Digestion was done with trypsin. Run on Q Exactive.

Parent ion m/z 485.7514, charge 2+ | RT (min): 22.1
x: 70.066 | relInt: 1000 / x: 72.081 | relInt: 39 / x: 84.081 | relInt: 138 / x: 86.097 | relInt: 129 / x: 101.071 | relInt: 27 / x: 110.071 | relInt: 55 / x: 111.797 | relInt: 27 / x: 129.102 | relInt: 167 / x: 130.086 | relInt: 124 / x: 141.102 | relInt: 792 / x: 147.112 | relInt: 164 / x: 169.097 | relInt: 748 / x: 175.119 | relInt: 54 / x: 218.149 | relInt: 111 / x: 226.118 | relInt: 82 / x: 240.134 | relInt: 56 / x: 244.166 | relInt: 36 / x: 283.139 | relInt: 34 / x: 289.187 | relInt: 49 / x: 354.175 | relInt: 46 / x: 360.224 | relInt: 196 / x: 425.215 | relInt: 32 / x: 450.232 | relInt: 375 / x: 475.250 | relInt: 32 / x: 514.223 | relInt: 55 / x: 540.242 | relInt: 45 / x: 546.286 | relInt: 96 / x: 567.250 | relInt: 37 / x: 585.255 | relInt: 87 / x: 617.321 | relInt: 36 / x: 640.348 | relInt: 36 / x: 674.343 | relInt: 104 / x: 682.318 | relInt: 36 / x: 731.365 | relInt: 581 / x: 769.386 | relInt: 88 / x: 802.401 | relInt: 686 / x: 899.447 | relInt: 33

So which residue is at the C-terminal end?
The residue is lysine (K).

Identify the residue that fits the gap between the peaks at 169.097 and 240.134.
They sit 71.037 apart, and that matches alanine (A) (residue mass 71.037).

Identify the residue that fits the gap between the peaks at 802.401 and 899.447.
The gap comes to 97.046. The residue that fits is proline (P), residue mass 97.053.

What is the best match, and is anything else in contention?
APAGGAADAAAK [0.99]

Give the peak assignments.
70.066 is P immonium, 84.081 is K-NH3 immonium, 129.102 is y1-H2O, 130.086 is y1-NH3, 141.102 is a2, 147.112 is y1, 169.097 is b2, 218.149 is y2, 226.118 is int(PAG), 240.134 is b3, 283.139 is int(PAGG), 289.187 is y3, 354.175 is b5, 360.224 is y4, 425.215 is b6, 450.232 is y11 2+, 475.250 is y5, 546.286 is y6, 617.321 is y7, 674.343 is y8, 682.318 is b9, 731.365 is y9, 802.401 is y10, 899.447 is y11

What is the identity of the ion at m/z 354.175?
The annotation at m/z 354.175 is b5, which stands for the first 5 residues (APAGG), charge 1+.

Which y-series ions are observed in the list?
y1, y2, y3, y4, y5, y6, y7, y8, y9, y10 and y11.

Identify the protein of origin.
tRNA-aminoacylation cofactor ARC1 (ARC1, P46672), residues 136 to 147.